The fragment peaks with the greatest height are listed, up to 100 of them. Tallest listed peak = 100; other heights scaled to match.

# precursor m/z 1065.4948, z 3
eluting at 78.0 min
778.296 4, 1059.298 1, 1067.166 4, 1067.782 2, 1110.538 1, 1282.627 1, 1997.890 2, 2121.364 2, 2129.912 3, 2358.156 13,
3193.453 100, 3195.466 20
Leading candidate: DAEEWFHTKSAELN[-17.0265]KEVSTNTAM[+15.9949]IQTSK [doubtful, 30%]
Ion assignments: 778.296: b6; 1110.538: y10; 1282.627: y23++; 1997.890: b17

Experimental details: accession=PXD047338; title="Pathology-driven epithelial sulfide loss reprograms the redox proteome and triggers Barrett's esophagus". The sample was prepared from Homo sapiens. Sample conditions: material: esophageal biopsy. The digesting enzyme was trypsin. The instrument was timsTOF Pro 2.